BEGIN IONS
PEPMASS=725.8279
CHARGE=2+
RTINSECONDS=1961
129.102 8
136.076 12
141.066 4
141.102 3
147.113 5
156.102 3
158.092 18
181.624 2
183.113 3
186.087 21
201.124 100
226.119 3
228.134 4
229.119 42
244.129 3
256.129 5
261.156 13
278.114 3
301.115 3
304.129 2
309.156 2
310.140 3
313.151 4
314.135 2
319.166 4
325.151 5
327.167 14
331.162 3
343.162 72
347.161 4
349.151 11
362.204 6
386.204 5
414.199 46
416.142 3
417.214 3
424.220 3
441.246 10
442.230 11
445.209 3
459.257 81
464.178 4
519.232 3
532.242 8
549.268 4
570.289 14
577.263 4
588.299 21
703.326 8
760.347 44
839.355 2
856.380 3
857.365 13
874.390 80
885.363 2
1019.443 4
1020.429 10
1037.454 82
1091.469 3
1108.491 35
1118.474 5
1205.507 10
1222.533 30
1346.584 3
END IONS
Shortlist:
1) DINAYNGDEPTNK, confident
Modified residues: none
Intensity explained: 90%
Precursor neutral mass: 1449.641 Da
Order not shown by the fragments: D1-I2
Matched peaks: a2 (201.12), y9 (1037.45), y4 (459.26), y8 (874.39), b3 (343.16), b4 (414.20), y7 (760.35), b2 (229.12), y10 (1108.49), y11 (1222.53), y5 (588.30), int NA (186.09), int NA-CO (158.09), y5-H2O (570.29), y8-NH3 (857.37), y2 (261.16), imm. Y (136.08), y4-NH3 (442.23), int NAY (349.15), y9-NH3 (1020.43), y11-NH3 (1205.51), y4-H2O (441.25), y1-H2O (129.10), y6 (703.33), y3 (362.20), a4 (386.20), y1 (147.11), b3-H2O (325.15), int IN (228.13), b5 (577.26), int PTN (313.15), a5 (549.27), y9-H2O (1019.44), y2-NH3 (244.13), y10-NH3 (1091.47), y8-H2O (856.38), y9++ (519.23), int NGDE (416.14), int YN (278.11)

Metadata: Source species: Cricetulus griseus. Cells treated briefly with cycloheximide, pelleted, RIPA lysis with sonication, semi-automated SP3 tryptic digestion; nano-LC C18 (50 cm PepMap) 140 min gradient, Orbitrap Eclipse positive-mode DDA with HCD, Orbitrap MS2. Recorded for this sample: strain: CHO-K1GS (non-antibody producing); material: cell pellet; medium: CD FortiCHO with 4 mM L-glutamine; treatment: cycloheximide before harvest; dose: 100 µg/ml for 5 min; time: 96 h (exponential phase). Protein digestion was performed with trypsin. Fragmentation was carried out by HCD, with Orbitrap Eclipse as the instrument.